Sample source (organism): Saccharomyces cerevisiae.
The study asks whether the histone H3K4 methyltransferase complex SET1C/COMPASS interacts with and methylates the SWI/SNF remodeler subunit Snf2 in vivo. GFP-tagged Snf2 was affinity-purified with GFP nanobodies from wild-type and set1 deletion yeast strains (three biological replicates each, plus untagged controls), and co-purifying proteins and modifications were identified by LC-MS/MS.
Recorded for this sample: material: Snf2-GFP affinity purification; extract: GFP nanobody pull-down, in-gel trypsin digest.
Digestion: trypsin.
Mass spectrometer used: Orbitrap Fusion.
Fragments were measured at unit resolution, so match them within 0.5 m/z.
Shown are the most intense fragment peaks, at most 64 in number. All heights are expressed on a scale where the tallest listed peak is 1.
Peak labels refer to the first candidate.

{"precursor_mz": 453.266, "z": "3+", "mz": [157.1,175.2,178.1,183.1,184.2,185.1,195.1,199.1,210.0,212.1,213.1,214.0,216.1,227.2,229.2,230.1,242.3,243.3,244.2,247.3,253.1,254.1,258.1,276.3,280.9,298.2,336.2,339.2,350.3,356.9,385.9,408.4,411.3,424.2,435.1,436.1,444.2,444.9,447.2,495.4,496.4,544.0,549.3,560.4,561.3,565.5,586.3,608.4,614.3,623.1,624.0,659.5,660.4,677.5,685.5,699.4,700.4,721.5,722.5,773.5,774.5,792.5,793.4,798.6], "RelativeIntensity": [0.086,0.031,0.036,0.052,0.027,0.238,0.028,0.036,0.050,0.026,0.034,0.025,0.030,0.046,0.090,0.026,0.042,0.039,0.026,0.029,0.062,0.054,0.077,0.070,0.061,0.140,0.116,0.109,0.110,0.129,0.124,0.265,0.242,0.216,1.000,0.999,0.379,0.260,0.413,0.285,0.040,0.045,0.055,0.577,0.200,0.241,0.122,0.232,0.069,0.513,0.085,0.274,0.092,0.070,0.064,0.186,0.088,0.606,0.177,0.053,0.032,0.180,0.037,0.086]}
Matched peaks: 447.2 = y3 +WNK; 560.4 = y4 +L; 659.5 = y5 +V; 565.5 = y9^2+; 623.1 = y10^2+ +D; 229.2 = b2 +ID; 586.3 = b5 +KTQ; 699.4 = b6 +I; 350.3 = b6^2+; 798.6 = b7 +V; 549.3 = b9^2+ +LW; 339.2 = b3-H2O; 561.3 = y4 iso1; 660.4 = y5 iso1; 700.4 = b6 iso1
Best hit: IDKTQIVLWNK (99%)
PTMs: none | Organism: Saccharomyces cerevisiae | Residues the ladder does not order: K3-Q5, N10-K11